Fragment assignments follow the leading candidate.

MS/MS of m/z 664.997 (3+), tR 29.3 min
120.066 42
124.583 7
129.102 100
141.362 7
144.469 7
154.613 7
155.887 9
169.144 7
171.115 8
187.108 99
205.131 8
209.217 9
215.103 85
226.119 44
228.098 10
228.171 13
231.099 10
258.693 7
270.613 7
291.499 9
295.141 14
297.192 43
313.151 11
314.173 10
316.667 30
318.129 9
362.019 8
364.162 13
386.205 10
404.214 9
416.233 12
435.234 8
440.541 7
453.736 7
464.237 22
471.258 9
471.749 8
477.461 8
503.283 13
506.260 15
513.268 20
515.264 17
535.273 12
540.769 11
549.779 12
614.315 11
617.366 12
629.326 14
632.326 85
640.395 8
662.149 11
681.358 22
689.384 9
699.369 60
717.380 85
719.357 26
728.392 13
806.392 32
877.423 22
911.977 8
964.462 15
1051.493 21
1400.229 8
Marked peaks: {"120.07": "y1 +T", "464.24": "y4 +KSE", "535.27": "y5 +A", "632.33": "y6 +P", "316.67": "y6²⁺", "719.36": "y7 +S", "806.39": "y8 +S", "877.42": "y9 +A", "964.46": "y10 +S", "1051.49": "y11 +S", "215.10": "b2 +DV", "314.17": "b3 +V", "717.38": "b7", "471.75": "b9²⁺ +PQ", "515.26": "b10²⁺ +S", "231.10": "y2-H2O", "318.13": "y3-H2O", "614.32": "y6-H2O", "699.37": "b7-H2O", "506.26": "b10-H2O²⁺", "549.78": "b11-H2O²⁺", "187.11": "a2", "689.38": "a7", "226.12": "PQ internal", "228.17": "VK internal", "295.14": "PQS-H2O internal", "297.19": "PAK internal", "313.15": "PQS internal", "404.21": "KSST internal", "513.27": "PAKSE internal"}
Ranked matches:
1. DVVKSSTPQSSASSPAKSET, 99%
Monoisotopic mass: 1991.9647 Da
Bond coverage: 12 of 19
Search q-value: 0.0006
Protein match: Ankyrin repeat domain-containing protein 17 isoform X1 (LOC113496677, A0A7E5VUF2)
Position in protein: 20-39
Specificity: one end was not made by the enzyme

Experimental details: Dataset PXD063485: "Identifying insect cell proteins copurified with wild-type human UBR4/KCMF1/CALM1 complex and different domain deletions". Sample from Trichoplusia ni. Conditions of this sample: strain: High Five cells; material: purified recombinant human UBR4/KCMF1/CALM1 complex with copurified insect proteins; extract: HisTrap affinity and size-exclusion purification. Enzymatic digestion was performed using Asp-N. Recorded with HCD fragmentation (instrument: Orbitrap Exploris 480).